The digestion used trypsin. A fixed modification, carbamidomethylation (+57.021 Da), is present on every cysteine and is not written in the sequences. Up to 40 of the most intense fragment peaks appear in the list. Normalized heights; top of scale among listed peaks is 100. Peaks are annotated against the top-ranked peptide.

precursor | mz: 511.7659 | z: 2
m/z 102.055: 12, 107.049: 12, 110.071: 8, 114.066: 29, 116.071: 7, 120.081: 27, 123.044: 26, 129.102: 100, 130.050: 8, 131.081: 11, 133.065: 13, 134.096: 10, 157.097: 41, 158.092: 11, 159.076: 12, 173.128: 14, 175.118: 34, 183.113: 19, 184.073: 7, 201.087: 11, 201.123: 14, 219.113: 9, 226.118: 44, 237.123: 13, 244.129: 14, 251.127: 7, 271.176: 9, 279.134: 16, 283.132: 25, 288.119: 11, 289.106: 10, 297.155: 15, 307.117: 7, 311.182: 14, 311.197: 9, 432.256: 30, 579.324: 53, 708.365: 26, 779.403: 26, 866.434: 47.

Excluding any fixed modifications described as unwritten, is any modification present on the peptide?
Yes. Modification entry: carbamylation on the N-terminus.

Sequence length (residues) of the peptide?
9 residues long.

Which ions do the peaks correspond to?
175.118,y1 +R
432.256,y4 +GSL
579.324,y5 +F
708.365,y6 +E
779.403,y7 +A
866.434,y8 +S
157.097,b1 +[+43.0058]-L
244.129,b2 +S
158.092,y1-NH3
271.176,y2-NH3
226.118,b2-H2O
297.155,b3-H2O
129.102,a1
131.081,SA-CO internal
159.076,SA internal
173.128,SL-CO internal
183.113,SL-H2O internal
201.087,AE internal
201.123,SL internal
288.119,SAE internal
102.055,immonium E
120.081,immonium F

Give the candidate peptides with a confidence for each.
[+43.0058]-LSAEFGSLR, high

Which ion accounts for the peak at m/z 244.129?
m/z 244.129 represents b2, namely the first 2 residues (LS), charge 1+.

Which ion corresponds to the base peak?
Peak m/z 129.102 -> a1: the first residue (L), charge 1+, minus CO.

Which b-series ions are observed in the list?
b1 and b2.